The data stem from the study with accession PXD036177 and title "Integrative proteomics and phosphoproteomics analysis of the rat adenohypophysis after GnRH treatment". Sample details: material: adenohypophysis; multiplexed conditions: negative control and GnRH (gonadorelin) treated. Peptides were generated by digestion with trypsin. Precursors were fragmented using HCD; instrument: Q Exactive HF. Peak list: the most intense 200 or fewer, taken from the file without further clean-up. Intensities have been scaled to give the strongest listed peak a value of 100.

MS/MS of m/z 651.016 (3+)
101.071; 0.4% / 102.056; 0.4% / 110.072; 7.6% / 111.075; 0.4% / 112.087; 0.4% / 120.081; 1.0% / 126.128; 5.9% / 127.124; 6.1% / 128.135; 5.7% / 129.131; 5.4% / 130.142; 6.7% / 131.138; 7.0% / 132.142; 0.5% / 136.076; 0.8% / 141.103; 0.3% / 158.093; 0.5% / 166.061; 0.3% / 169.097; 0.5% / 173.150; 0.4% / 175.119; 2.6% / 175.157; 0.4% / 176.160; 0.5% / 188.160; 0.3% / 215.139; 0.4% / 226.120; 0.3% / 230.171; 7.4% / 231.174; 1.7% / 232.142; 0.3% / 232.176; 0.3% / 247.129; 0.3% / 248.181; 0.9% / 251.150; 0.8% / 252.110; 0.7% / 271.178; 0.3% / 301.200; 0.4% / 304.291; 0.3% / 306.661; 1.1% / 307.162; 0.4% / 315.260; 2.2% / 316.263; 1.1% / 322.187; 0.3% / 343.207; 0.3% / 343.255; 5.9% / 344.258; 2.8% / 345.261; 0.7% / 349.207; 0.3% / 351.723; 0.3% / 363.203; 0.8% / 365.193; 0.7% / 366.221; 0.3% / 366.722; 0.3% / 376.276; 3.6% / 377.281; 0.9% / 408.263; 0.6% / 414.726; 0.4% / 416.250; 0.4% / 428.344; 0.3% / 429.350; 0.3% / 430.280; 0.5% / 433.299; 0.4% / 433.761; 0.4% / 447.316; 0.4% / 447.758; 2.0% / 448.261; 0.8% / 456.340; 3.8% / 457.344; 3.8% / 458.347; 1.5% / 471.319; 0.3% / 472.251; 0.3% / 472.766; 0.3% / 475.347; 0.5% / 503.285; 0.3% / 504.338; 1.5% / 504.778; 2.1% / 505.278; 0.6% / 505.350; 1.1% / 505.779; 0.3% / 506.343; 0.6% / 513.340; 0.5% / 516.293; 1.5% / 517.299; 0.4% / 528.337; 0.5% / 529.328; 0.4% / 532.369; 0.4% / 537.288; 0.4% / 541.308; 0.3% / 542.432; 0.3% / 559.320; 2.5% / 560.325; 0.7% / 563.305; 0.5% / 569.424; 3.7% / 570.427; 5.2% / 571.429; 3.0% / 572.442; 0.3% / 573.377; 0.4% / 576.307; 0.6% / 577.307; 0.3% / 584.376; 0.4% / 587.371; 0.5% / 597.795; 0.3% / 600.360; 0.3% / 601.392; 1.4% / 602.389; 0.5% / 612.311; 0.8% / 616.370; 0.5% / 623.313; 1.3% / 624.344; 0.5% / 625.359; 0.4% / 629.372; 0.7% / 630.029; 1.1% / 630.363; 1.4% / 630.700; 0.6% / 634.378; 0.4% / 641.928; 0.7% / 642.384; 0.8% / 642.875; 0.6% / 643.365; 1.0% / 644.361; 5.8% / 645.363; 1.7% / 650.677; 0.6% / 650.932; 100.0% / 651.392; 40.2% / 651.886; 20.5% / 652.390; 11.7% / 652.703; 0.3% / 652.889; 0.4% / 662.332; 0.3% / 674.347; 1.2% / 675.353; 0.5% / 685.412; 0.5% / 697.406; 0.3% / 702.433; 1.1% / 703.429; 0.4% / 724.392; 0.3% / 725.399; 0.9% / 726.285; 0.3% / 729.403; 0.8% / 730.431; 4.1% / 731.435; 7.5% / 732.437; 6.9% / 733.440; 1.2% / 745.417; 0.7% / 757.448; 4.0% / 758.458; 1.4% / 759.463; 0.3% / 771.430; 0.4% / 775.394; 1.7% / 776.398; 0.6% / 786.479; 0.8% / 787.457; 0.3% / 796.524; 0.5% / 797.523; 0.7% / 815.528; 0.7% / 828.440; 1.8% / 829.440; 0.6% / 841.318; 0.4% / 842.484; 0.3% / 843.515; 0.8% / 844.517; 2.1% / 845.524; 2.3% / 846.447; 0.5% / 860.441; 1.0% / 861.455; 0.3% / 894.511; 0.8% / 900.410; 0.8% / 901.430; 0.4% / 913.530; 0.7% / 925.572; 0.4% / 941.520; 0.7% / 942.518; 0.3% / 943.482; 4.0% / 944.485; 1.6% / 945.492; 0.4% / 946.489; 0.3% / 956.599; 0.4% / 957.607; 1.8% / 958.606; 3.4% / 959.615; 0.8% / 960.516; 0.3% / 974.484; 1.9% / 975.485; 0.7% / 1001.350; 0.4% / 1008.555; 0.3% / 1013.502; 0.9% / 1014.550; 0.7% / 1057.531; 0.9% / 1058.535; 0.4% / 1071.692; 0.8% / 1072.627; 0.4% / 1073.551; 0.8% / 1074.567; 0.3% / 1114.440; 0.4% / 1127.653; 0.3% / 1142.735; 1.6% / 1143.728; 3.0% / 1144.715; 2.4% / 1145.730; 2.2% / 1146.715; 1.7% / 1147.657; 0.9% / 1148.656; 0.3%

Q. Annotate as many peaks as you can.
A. imm H = 110.072, whole tag = 230.171, reporter ion = 131.138, reporter ion = 130.142, reporter ion = 127.124, reporter ion = 126.128, b3 = 644.361, reporter ion = 128.135, reporter ion = 129.131, y9 = 943.482, b4 = 757.448, y1 = 175.119, y5 = 559.320, b6++ = 504.778, b5++ = 447.758, b3 isotope = 645.363, y7 = 775.394, whole tag isotope = 231.174, y9 isotope = 944.485, b4 isotope = 758.458, y6 = 674.347, b13++ = 860.441, y10 = 1057.531, b5++ isotope = 448.261, b5 = 894.511, internal-IHN = 365.193, y5 isotope = 560.325, b6++ isotope = 505.278, y7 isotope = 776.398, a3 = 616.370, y6 isotope = 675.353, y4 = 430.280, y1-NH3 = 158.093, reporter ion isotope = 132.142, imm H isotope = 111.075, y10 isotope = 1058.535, y9 2nd isotope = 945.492, b1 = 416.250, imm E = 102.056, b2 = 529.328, imm R-NH3 = 112.087, y2 = 232.142, y9++ = 472.251, b4 2nd isotope = 759.463, b6 = 1008.555, b6++ 2nd isotope = 505.779, y11++ = 597.795, y9 3rd isotope = 946.489, y5-H2O = 541.308, whole tag 2nd isotope = 232.176

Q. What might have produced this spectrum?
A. [TMT6plex]-WIDIHNPATN[Deamidated]EVVGR
ID confidence: 99%

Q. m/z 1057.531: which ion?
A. The ion y10 gives the peak at m/z 1057.531; it corresponds to the last 10 residues (NPATNEVVGR), charge 1+.

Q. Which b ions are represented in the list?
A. b1, b2, b3, b4, b5, b6 and b13.

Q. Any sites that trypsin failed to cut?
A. None present.